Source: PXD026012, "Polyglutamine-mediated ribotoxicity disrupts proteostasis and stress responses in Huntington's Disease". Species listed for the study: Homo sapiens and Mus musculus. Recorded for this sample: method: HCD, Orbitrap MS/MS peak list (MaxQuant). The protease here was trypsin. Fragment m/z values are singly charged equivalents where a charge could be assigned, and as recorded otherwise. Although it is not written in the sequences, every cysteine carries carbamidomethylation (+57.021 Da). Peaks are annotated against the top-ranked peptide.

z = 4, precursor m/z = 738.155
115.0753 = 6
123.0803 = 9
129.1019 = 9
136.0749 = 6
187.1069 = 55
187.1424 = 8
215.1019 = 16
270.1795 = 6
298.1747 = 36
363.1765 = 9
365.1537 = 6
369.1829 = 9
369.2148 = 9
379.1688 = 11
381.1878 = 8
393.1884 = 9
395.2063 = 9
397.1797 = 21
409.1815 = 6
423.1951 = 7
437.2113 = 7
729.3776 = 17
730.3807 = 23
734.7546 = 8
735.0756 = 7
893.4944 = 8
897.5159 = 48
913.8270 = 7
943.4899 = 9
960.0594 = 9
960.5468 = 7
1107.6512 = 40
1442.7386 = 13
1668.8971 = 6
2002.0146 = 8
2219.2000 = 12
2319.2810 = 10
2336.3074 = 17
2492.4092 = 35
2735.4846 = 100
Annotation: 187.1069 [a_2], 215.1019 [b_2], 730.3807 [y_6], 893.4944 [y_25(3+)], 943.4899 [y_8], 1442.7386 [y_13], 2319.2810 [y_21-NH3], 2336.3074 [y_21], 2492.4092 [y_23], 2735.4846 [y_26]
Sequences that fit:
#1 DVGGEGVQQGLLKLLEGTIVNVPEKNSR - good
Theoretical neutral mass: 2948.5931 Da
Explained intensity: 44%
Cleavages seen: 7 of 27
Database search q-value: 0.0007
Residues whose order the peaks leave open: D1-V2, G4-E5, G6-V7, Q8-L15, E16-V20, N21-V22, P23-R28